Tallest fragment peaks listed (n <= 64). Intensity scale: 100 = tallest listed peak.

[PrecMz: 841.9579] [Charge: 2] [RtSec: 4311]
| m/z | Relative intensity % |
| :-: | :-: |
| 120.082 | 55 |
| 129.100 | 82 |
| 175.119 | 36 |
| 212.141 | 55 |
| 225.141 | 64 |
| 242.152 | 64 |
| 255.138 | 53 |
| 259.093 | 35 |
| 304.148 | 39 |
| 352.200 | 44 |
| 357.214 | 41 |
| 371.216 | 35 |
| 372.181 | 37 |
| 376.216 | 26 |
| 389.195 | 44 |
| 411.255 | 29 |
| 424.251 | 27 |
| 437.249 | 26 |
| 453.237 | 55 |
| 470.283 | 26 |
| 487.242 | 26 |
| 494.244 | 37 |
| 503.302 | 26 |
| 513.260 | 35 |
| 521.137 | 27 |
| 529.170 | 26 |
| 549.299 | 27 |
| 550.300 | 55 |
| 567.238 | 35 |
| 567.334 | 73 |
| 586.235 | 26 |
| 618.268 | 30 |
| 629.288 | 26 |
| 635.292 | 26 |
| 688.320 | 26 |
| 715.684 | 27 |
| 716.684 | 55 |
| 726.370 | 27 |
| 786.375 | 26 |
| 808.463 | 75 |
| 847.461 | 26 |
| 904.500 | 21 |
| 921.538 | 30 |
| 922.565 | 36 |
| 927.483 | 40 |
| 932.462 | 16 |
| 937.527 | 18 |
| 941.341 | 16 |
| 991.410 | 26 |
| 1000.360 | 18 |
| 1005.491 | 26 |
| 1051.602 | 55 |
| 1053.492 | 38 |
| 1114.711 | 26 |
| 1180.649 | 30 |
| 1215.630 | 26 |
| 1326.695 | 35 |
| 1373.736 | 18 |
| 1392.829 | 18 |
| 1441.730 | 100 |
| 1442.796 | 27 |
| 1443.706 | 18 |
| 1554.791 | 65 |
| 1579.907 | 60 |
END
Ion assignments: y1 175.119, y5 567.334, y7 808.463, y8 921.538, y11 1326.695, y12 1441.730, y13 1554.791, b3 357.214, y3-NH3 352.200, y4-NH3 453.237, y5-NH3 550.300, F immonium 120.082
Proposed peptide: KLDFEEIQIPTPPR (0.99)
Molecular formula: C77H123N19O23
Theoretical neutral mass: 1681.9039 Da
Backbone bonds with an ion: 7 of 13
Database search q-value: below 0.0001
Species: Corynebacterium glutamicum

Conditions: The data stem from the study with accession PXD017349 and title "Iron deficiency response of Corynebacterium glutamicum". This sample is of Corynebacterium glutamicum ATCC 13032 origin. Recorded for this sample: strain: ATCC 13032; genotype: wild type; material: cells; medium: glucose minimal medium; time: late exponential phase; treatment: regular iron; dose: 36 µM iron. Enzymatic digestion was performed using trypsin. Spectrometer: TripleTOF 6600.